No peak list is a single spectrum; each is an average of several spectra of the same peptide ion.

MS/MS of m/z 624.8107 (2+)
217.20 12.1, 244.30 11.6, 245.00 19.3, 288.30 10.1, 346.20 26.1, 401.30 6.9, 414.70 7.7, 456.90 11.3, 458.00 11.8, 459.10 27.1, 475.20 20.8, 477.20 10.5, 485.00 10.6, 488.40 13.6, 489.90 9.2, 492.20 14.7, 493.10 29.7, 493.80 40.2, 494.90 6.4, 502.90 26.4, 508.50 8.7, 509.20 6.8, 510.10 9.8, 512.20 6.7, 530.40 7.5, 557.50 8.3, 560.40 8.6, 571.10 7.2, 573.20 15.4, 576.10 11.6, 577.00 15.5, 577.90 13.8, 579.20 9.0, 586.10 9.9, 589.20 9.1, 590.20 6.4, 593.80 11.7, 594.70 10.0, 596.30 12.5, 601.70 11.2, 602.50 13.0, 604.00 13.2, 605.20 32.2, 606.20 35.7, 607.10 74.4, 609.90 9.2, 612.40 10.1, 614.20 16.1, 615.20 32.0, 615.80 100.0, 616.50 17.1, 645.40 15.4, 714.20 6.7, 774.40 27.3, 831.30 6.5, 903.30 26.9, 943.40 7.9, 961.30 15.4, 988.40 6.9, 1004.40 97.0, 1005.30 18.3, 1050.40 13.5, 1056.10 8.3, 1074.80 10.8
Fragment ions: 288.30 [y2 +IR]; 401.30 [y3 +I]; 530.40 [y4 +E]; 645.40 [y5 +D]; 774.40 [y6 +E]; 903.30 [y7 +E]; 1004.40 [y8 +T]; 502.90 [y8²⁺]; 245.00 [b2 +ML]; 346.20 [b3 +T]; 475.20 [b4 +E]; 961.30 [b8]; 512.20 [y4-H2O]; 493.80 [y8-H2O²⁺]; 831.30 [b7-NH3]; 943.40 [b8-H2O]; 217.20 [a2]; 615.80 [precursor-H2O²⁺]; 1005.30 [y8 iso1]
ID: MLTEEDEIIR
Estimated confidence: secure, 99%
Modified residues: none | Chemical formula: C52H89N13O20S | Explained intensity: 43% | Source protein: Transcription elongation factor spt6 (spt6, Q09915) | Protein positions: 257-266 | Taxon: Schizosaccharomyces pombe

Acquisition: The sample under study is from Schizosaccharomyces pombe. Which fragmentation method? CID. Fragment m/z values are accurate only to about 0.5.